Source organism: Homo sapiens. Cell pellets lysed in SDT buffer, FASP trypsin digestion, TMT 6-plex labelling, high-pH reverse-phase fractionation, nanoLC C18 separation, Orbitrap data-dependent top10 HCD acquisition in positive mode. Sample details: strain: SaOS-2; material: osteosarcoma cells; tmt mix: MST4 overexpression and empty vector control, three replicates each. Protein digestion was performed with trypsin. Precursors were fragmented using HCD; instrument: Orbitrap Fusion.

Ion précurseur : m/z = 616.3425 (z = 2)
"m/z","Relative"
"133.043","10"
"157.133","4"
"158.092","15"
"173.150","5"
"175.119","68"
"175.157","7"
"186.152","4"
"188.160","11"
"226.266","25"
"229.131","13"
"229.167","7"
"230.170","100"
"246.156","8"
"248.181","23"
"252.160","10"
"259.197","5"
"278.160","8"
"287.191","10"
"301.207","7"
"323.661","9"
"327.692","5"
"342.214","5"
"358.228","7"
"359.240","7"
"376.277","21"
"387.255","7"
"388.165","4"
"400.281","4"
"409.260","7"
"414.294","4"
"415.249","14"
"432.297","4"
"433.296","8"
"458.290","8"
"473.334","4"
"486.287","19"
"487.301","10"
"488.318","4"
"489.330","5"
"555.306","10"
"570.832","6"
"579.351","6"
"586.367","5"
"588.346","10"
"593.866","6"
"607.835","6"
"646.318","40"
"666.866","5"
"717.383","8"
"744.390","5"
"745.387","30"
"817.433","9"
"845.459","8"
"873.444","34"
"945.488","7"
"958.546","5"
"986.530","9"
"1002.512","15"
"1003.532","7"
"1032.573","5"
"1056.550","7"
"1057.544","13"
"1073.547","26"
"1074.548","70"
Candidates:
1) (tmt)-GQAC(cam)VQLAR 99%
Mass error: -0.1 ppm; Share of listed intensity explained: 52%; Backbone bonds with an ion: 8 of 8; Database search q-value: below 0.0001; Taxon: Homo sapiens; Residues whose order the peaks leave open: none
Matched peaks: tag ion (230.17), y1 (175.12), b4 (646.32), b6 (873.44), b5 (745.39), b3 (486.29), y1-NH3 (158.09), b2 (415.25), y2-NH3 (229.13), imm(C(cam)) (133.04), b1 (287.19), y4 (487.30), b7 (986.53), y7 (817.43), y2 (246.16), a3 (458.29), y3 (359.24), y8 (945.49), a2 (387.26), precursor-NH3 2+ (607.84), y5 (586.37), a1 (259.20), y3-NH3 (342.21), internal C(cam)VQ (388.17)